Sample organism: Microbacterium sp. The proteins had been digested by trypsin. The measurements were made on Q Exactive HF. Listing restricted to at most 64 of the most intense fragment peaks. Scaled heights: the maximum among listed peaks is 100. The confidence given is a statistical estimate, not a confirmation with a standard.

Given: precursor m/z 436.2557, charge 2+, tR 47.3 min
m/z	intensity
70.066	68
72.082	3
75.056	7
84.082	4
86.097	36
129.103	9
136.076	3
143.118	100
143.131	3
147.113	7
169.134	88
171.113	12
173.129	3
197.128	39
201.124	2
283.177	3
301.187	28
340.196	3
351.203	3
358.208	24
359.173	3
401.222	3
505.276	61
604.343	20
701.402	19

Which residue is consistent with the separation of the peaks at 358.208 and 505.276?
Taking the difference yields 147.068, in agreement with phenylalanine (F), residue mass 147.068.

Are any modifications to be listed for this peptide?
No, none.

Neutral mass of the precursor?
870.497 Da, the result of (m/z minus 1.00728) times 2.

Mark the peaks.
mz,ion
147.11,y1+ +K
301.19,y3+ +PG
358.21,y4+ +G
505.28,y5+ +F
604.34,y6+ +V
701.40,y7+ +P
351.20,y7++
171.11,b2+ +GI
129.10,y1-H2O+
283.18,y3-H2O+
340.20,y4-H2O+
143.12,a2+
169.13,internal PV-CO
197.13,internal PV
359.17,internal FGPG
70.07,P immonium
72.08,V immonium
84.08,K-NH3 immonium
86.10,L/I immonium

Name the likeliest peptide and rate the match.
GIPVFGPGK
Reliability: firm

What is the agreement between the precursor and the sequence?
Calculation gives m/z 436.2554, hence an error of +0.6 ppm.

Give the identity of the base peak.
mz=143.118; ion=a2+; description=the first 2 residues (GI), charge 1+, minus CO

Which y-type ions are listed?
y1, y3, y4, y5, y6 and y7.